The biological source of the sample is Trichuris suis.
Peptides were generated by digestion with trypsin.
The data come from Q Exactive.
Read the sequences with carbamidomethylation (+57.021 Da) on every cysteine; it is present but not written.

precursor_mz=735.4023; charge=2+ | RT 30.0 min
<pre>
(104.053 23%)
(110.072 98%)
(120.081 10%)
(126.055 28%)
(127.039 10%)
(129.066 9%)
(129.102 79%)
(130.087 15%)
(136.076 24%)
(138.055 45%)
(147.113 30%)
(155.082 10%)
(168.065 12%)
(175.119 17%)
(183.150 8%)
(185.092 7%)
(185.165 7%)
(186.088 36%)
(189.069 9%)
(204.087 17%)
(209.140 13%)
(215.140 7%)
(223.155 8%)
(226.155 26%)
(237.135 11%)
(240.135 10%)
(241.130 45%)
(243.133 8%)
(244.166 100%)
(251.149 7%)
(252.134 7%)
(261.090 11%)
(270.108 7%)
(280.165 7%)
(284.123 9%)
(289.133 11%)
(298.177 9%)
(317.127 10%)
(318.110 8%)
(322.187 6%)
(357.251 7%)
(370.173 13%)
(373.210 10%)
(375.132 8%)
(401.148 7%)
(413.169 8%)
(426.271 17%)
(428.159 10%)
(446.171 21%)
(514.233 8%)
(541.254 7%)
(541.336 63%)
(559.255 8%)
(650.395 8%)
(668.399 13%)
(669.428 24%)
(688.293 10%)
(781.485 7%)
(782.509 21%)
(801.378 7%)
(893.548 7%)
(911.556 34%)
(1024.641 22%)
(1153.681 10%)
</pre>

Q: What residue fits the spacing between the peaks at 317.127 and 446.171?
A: Between the peaks lies a gap of 129.044, matching glutamate (E), for which the residue mass is 129.043.

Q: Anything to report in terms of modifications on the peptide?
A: Negative.

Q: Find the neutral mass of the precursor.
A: The neutral mass is 1468.790 Da, from (m/z − 1.00728) × 2.

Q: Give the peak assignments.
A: 147.113 [y1]; 244.166 [y2]; 357.251 [y3]; 541.336 [y5]; 669.428 [y6]; 782.509 [y7]; 911.556 [y8]; 1024.641 [y9]; 1153.681 [y10]; 129.066 [b2]; 186.088 [b3]; 317.127 [b4]; 446.171 [b5]; 559.255 [b6]; 688.293 [b7]; 801.378 [b8]; 129.102 [y1-H2O]; 130.087 [y1-NH3]; 226.155 [y2-H2O]; 426.271 [y4-H2O]; 893.548 [y8-H2O]; 428.159 [b5-H2O]; 289.133 [a4]; 185.092 [PS internal]; 189.069 [GM internal]; 215.140 [EI-CO internal]; 243.133 [EI internal]; 261.090 [ME internal]; 280.165 [PSL-H2O internal]; 298.177 [PSL internal]; 318.110 [GME internal]; 375.132 [GGME internal]; 104.053 [Imm-M]

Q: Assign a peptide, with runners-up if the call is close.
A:
1) AGGMEIELKPSLPK | confident, 99%

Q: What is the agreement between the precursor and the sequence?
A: Against the calculated m/z of 735.4053, the error is -4.0 ppm.

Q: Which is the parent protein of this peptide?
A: ZP domain-containing protein (M513_07991, A0A085M1J5), residues 115 to 128 (other genes whose proteins hold it: 1).